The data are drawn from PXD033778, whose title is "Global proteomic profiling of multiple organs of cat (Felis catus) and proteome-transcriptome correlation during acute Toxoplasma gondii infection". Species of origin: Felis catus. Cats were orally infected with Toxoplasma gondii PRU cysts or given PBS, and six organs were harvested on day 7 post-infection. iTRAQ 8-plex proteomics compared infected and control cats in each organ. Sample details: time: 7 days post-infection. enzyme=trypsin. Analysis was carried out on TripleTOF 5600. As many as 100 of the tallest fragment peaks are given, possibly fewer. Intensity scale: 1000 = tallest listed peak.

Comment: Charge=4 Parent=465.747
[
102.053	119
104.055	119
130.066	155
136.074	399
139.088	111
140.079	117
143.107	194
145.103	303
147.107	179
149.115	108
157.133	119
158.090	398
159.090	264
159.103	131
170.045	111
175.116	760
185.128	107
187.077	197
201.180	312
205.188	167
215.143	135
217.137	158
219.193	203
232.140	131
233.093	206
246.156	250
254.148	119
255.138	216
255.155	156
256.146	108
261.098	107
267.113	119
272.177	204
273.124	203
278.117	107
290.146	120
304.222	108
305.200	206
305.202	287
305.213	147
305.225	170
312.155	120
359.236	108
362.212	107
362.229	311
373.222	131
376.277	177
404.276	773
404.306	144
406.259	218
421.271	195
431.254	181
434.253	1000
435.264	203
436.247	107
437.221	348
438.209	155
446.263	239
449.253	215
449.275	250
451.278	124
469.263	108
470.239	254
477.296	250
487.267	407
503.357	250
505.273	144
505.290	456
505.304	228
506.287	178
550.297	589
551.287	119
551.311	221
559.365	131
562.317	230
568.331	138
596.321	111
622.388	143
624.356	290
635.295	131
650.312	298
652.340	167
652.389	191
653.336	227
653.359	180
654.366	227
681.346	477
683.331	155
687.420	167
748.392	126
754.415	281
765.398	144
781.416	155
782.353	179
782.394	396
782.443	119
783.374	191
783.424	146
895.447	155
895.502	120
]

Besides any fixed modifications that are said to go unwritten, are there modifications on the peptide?
Yes, report an iTRAQ 8-plex tag on the N-terminus.

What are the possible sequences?
[+304.2054]-GSFGELALMYNTPR
Conf.: confident, 99%

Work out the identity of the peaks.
[(175.116, "y1"), (487.267, "y4"), (136.074, "imm(Y)"), (158.090, "y1-NH3"), (782.394, "b5"), (362.229, "b1"), (470.239, "y4-NH3"), (449.275, "b2"), (272.177, "y2"), (421.271, "a2"), (431.254, "b2-H2O"), (653.359, "b4"), (305.213, "whole tag"), (568.331, "a3"), (373.222, "y3"), (895.502, "b6"), (104.055, "imm(M)"), (469.263, "y4-H2O")]

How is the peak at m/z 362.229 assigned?
m/z 362.229 is due to b1, that is, the first residue (G), charge 1+.